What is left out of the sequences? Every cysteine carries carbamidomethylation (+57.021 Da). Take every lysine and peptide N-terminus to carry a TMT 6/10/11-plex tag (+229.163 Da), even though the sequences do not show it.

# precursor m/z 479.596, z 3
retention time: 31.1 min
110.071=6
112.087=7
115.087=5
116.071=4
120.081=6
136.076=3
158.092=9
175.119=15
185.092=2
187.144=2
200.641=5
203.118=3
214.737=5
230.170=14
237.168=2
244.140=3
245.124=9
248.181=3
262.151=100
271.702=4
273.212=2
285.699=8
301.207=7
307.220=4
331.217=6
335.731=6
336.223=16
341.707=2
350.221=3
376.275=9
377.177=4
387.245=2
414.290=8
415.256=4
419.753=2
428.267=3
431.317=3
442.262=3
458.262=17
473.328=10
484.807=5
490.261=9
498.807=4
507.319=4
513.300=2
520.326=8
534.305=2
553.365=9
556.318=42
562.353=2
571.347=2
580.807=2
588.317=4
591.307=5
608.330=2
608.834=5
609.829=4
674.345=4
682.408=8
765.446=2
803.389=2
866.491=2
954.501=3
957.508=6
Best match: ALREM[Oxidation]TLDSR
Posterior probability: 0.99
Mods: oxidation on M5 | Intensity explained: 54% | Bond coverage: 9 of 9 | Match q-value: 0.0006 | Stretches of unproven order: none
Fragment assignments: 262.151 is y2, 458.262 is p-64^3, 175.119 is y1, 230.170 is tag ion, 553.365 is b3-17, 245.124 is y2-17, 490.261 is y4, 158.092 is y1-17, 414.290 is b2, 682.408 is b4-17, 285.699 is b3^2, 112.087 is immonium R-17, 301.207 is b1, 591.307 is y5, 377.177 is y3, 588.317 is b8^2, 674.345 is y6-64, 350.221 is b4^2, 244.140 is y2-18, 803.389 is y7-64, 341.707 is b4-17^2, 273.212 is a1

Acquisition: The digesting enzyme was trypsin.